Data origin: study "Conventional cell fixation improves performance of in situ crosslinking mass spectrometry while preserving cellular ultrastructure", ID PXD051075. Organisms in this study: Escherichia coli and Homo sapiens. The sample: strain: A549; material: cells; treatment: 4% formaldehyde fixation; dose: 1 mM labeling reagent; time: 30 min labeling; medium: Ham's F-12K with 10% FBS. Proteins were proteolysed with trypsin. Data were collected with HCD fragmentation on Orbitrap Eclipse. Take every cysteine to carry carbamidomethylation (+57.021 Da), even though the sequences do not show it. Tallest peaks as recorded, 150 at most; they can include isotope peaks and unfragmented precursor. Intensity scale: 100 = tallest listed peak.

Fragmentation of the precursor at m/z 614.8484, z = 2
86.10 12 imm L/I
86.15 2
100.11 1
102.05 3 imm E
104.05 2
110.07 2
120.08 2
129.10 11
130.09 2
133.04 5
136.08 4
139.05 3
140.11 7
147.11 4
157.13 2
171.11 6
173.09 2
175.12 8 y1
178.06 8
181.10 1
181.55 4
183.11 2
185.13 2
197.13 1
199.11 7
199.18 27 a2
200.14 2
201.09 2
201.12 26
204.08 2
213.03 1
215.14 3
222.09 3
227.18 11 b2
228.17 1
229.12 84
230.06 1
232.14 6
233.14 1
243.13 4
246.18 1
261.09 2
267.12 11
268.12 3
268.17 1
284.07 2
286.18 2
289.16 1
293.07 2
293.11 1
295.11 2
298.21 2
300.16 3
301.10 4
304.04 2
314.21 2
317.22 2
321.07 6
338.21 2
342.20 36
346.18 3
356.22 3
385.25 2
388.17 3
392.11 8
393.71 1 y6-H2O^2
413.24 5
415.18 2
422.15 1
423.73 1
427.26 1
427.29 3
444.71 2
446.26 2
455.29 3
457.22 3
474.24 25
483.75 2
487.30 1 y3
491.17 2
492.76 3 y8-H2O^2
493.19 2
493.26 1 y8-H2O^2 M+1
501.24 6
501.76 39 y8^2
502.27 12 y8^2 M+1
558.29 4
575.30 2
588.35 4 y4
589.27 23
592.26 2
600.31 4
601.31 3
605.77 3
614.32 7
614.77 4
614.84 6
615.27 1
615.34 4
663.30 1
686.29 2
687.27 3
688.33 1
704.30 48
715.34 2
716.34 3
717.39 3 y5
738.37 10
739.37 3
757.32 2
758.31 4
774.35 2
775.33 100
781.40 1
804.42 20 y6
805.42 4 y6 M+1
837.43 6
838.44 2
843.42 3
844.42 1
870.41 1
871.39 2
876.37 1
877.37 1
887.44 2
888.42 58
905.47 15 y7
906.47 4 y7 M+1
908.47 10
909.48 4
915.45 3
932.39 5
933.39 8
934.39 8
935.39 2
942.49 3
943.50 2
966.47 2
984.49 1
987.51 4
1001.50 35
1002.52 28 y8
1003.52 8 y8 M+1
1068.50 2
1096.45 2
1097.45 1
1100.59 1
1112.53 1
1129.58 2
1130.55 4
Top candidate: ILPTSETK[+56.0262]QR, 90%
Theoretical neutral mass: 1227.6823 Da | Explained intensity: 20% | Bond coverage: 7 of 9 | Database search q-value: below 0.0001 | Protein: Protein SON (SON, P18583) | Taxon: Homo sapiens | Precursor neutral mass: 1227.682 Da | Order taken from the database: K8-Q9